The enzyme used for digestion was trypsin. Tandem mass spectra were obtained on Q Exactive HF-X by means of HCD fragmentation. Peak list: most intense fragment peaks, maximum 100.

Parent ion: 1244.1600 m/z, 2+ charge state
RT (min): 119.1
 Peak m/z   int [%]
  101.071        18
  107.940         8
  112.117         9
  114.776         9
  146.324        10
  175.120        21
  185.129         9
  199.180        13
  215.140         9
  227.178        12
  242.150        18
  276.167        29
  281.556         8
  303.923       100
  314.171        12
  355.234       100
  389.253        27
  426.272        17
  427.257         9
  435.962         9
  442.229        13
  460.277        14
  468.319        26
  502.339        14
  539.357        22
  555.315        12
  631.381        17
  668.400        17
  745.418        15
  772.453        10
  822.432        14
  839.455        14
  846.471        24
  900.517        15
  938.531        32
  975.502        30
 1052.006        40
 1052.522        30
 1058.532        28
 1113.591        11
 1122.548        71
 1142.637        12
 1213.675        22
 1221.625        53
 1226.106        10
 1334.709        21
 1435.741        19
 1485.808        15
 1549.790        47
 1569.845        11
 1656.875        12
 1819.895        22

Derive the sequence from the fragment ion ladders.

Precursor: m/z 1244.1600; charge: 2+; neutral mass: 2486.305 Da.

For the y series, read from the C-terminus and start from water plus a proton (19.018):
y1 175.120: +156.102 = R
y2 276.167: +101.047 = T
y3 389.253: +113.086 = L/I
y4 502.339: +113.086 = L/I
y5 631.381: +129.042 = E
y6 745.418: +114.037 = N
y7 846.471: +101.053 = T
y8 975.502: +129.031 = E
y9 1122.548: +147.046 = M(+15.99)
y10 1221.625: +99.077 = V
y11 1334.709: +113.084 = L/I
y12 1435.741: +101.032 = T
y13 1549.790: +114.049 = N
Spacing between the final y ion and MH+: 937.52 = an unread stretch

b series, N-terminal end first, starting from the mass of a proton (1.007):
b2 227.178: +226.171 = possibly L/I + L/I
b3 355.234: +128.056 = Q
b4 468.319: +113.085 = L/I
b5 539.357: +71.038 = A
b6 668.400: +129.043 = E
b8 839.455: +171.055 = perhaps G + N (order unknown)
b9 938.531: +99.076 = V

Together the steps give [226.171 Da]QLAE[171.055 Da]VNTLVM(ox)ETNELLTR, with each open stretch written as its mass. I and L are not distinguished.

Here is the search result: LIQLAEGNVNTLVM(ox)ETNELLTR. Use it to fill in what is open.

226.171 Da is LI, whose residues add up to 226.168.
171.055 Da is GN, whose residues add up to 171.064.
Whole peptide: calculated 2486.305 Da, measured 2486.305.

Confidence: 0.99
Peaks accounted for: immonium Q at 101.071, y1 at 175.120, int(LA) at 185.129, a2 at 199.180, int(TL) at 215.140, b2 at 227.178, int(IQ) at 242.150, y2 at 276.167, int(LAE) at 314.171, b3 at 355.234, y3 at 389.253, int(IQLA) at 426.272, int(QLAE) at 442.229, b4 at 468.319, y4 at 502.339, b5 at 539.357, y5 at 631.381, b6 at 668.400, y6 at 745.418, b8-17 at 822.432, b8 at 839.455, y7 at 846.471, b9 at 938.531, y8 at 975.502, y19-17^2 at 1058.532, y9 at 1122.548, y10 at 1221.625, y11 at 1334.709, y12 at 1435.741, y13 at 1549.790, y16 at 1819.895